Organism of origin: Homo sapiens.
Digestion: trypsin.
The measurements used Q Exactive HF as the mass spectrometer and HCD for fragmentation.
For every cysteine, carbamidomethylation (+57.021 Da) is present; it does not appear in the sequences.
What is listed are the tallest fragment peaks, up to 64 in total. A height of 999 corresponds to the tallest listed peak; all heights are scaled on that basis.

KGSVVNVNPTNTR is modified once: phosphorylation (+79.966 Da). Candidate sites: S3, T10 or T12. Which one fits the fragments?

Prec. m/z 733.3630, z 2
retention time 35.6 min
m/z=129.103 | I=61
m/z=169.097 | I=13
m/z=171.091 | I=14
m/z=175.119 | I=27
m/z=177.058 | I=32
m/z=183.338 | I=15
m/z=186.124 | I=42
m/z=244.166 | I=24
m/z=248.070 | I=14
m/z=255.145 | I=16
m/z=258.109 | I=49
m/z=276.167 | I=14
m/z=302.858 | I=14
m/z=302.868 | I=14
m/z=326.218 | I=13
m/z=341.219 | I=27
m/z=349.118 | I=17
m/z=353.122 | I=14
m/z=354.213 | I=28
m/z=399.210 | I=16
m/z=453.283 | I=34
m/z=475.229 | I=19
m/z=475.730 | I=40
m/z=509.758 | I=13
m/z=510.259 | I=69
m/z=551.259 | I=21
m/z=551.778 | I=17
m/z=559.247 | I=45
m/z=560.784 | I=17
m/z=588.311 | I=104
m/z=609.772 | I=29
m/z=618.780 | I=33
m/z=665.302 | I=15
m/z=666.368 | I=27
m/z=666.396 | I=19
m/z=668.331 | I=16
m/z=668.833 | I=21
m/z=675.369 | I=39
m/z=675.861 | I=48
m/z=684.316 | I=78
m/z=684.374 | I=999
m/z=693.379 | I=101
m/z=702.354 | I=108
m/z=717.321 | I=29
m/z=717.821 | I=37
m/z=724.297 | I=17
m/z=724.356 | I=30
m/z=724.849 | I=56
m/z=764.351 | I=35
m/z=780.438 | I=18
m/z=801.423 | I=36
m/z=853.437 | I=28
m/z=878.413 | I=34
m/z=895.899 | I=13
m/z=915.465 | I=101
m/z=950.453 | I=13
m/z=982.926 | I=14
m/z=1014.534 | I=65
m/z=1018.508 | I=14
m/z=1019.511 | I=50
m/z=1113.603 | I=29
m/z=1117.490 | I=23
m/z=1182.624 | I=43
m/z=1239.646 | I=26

Site: S3. Peptide: KGS[+79.9663]VVNVNPTNTR. Putting the modification on S3 matches y5 at 588.311, y6 at 702.354 and y8 at 915.465; putting it on T10 does not. With the modification on S3 there is a fit to y5 at 588.311, y6 at 702.354 and y8 at 915.465; with it on T12 there is not.

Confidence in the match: 99%
Annotation:
b2-NH3: 169.097
y1: 175.119
b2: 186.124
b3-H3PO4: 255.145
y2: 276.167
b3: 353.122
b4-H3PO4: 354.213
b5-H3PO4: 453.283
b5: 551.259
y5: 588.311
b6: 665.302
b7-H3PO4: 666.396
precursor-H3PO4^2: 684.374
y6: 702.354
precursor-H2O^2: 724.356
precursor-NH3^2: 724.849
b8-H3PO4: 780.438
y7: 801.423
b8: 878.413
y8: 915.465
y9: 1014.534
y10: 1113.603
y11-H3PO4: 1182.624
y12-H3PO4: 1239.646